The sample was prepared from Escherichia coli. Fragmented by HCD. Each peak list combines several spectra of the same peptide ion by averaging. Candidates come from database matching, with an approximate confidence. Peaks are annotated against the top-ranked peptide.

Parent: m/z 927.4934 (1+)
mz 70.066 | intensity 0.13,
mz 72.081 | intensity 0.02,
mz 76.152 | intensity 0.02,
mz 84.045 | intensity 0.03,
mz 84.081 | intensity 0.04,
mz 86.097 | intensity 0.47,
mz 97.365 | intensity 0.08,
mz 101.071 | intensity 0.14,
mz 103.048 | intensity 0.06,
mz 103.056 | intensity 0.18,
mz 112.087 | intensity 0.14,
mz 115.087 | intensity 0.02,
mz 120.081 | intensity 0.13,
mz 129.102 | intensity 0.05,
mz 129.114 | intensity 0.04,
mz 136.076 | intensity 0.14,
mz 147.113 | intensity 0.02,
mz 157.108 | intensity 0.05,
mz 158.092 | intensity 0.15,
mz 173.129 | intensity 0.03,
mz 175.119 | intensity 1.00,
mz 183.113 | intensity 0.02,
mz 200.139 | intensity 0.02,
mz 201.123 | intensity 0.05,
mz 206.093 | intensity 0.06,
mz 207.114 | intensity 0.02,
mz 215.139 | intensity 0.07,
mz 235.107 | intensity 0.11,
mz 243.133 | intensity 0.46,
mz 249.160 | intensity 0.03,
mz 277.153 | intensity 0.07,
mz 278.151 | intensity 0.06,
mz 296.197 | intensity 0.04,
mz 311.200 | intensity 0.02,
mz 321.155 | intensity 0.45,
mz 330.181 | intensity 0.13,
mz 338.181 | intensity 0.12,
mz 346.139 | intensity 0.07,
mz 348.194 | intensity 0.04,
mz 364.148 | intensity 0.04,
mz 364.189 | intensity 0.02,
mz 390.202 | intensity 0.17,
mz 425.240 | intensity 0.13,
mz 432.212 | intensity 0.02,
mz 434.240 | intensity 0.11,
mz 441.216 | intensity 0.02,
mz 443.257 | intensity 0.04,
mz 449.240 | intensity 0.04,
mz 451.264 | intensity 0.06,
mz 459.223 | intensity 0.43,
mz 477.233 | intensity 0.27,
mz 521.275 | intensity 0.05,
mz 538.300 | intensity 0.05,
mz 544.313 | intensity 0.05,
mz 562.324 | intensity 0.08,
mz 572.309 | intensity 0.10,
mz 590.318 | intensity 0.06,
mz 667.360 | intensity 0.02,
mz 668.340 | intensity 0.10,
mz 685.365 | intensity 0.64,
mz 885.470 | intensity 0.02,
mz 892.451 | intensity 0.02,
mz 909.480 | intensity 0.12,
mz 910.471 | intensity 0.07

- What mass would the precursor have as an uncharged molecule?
  Evaluating 1 × (m/z − 1.00728) gives 926.486 Da.

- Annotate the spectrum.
  175.119: y1
338.181: y2
451.264: y3
538.300: y4
685.365: y5
243.133: b2
390.202: b3
477.233: b4
590.318: b5
157.108: y1-H2O
521.275: y4-NH3
667.360: y5-H2O
668.340: y5-NH3
459.223: b4-H2O
572.309: b5-H2O
215.139: a2
449.240: a4
562.324: a5
909.480: precursor-H2O
910.471: precursor-NH3
173.129: internal SI-CO
183.113: internal SI-H2O
201.123: internal SI
207.114: internal FS-CO
235.107: internal FS
249.160: internal IY-CO
277.153: internal IY
330.181: internal FSI-H2O
346.139: internal EFS-H2O
348.194: internal FSI
364.148: internal EFS
364.189: internal SIY
84.045: Imm-E-H2O
86.097: Imm-L/I
112.087: Imm-R-NH3
120.081: Imm-F
129.114: Imm-R
136.076: Imm-Y

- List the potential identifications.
  LEFSIYR [very strong]

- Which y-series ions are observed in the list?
  y1, y2, y3, y4 and y5.

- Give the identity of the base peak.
  m/z: 175.119 | Ion: y1 | Description: the last residue (R), charge 1+